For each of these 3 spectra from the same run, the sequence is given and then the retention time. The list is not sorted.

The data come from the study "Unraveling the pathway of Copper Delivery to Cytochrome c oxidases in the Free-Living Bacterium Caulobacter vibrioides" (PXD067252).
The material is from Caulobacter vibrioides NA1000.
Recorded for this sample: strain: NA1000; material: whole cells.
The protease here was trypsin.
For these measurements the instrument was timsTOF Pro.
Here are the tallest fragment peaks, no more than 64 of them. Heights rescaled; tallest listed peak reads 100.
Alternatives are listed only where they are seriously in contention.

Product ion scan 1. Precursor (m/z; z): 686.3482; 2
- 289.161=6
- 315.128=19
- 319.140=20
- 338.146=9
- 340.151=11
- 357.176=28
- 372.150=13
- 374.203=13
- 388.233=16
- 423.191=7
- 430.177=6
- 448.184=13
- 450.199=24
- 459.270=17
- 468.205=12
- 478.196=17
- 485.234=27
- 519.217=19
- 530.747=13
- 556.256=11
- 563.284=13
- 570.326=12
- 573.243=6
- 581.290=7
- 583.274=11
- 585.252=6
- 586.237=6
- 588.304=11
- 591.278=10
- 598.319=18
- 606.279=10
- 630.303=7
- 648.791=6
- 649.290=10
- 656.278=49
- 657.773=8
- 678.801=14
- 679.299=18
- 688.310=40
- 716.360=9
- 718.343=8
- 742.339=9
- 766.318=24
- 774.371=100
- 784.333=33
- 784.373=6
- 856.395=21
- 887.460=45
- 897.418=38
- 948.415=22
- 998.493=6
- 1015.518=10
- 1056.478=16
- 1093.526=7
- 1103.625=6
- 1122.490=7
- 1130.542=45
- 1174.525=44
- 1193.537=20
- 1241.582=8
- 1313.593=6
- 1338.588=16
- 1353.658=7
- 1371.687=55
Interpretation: LQDQIGEEAVNR
Confidence in the match: 0.99
Other candidates: nothing close
Assignments: 774.37 y7 | 1371.69 p | 887.46 y8 | 1130.54 y10 | 357.18 b3 | 485.23 b4 | 598.32 b5 | 459.27 y4 | 388.23 y3 | 372.15 int QDQ | 570.33 a5 | 468.21 b4-NH3 | 588.30 y5 | 340.15 b3-NH3 | 1015.52 y9 | 1241.58 y11-NH3 | 581.29 b5-NH3 | 289.16 y2 | 998.49 y9-NH3 | 784.37 b7
Recorded at 24.1 min

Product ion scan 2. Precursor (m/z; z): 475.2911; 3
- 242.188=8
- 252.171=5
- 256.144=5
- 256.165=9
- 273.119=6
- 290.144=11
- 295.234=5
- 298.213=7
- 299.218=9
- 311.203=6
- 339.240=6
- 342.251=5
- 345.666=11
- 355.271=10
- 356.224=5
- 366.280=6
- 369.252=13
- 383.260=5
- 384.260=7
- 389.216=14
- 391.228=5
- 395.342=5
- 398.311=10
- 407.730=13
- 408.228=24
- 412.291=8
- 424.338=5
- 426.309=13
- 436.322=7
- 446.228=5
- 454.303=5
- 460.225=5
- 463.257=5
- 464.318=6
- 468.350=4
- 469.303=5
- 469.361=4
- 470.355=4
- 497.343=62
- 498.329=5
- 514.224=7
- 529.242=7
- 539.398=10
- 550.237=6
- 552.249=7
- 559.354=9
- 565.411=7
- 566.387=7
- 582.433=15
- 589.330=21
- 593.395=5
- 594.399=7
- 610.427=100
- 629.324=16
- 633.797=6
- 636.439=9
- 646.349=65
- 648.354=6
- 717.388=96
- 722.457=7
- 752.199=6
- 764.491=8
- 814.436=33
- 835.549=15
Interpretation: KLIAALPAGISVDR
Confidence in the match: 0.99
Other candidates: nothing close
Assignments: 610.43 b6 | 717.39 y7 | 646.35 y6 | 497.34 b5 | 814.44 y8 | 589.33 y5 | 629.32 y6-NH3 | 582.43 a6 | 835.55 b9 | 389.22 y3 | 369.25 int LIAA | 407.73 y8++ | 426.31 b4 | 290.14 y2 | 398.31 a4 | 355.27 b3 | 256.17 int IAA | 559.35 b12-NH3++ | 242.19 b2 | 298.21 int LIA | 273.12 y2-NH3 | 593.40 b6-NH3
Recorded at 36.4 min

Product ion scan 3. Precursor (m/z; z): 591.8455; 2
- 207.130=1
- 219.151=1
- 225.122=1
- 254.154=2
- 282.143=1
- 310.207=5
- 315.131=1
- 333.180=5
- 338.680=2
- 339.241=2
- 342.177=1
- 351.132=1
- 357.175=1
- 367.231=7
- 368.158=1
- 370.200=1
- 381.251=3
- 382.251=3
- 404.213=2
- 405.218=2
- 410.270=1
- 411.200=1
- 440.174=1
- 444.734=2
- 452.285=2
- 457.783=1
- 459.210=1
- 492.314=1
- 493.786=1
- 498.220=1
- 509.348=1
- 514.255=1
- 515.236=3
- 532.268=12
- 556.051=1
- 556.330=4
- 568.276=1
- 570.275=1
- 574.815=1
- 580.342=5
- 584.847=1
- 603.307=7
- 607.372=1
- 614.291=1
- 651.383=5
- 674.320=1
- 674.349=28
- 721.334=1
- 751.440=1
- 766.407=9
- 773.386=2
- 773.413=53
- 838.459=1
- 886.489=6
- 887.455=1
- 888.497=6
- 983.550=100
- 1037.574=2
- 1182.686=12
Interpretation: AKPIVAAQADAK
Confidence in the match: 0.99
Other candidates: nothing close
Assignments: 983.55 y10 | 773.41 y8 | 674.35 y7 | 1182.69 p | 532.27 y5 | 603.31 y6 | 886.49 y9 | 580.34 int PIVAAQ | 333.18 y3 | 556.33 y11++ | 515.24 y5-NH3 | 381.25 int PIVA | 404.21 y4 | 452.29 int PIVAA | 492.31 b5-NH3 | 514.26 y5-H2O | 342.18 int AAQA | 315.13 int QAD | 410.27 b4 | 509.35 b5
Recorded at 16.6 min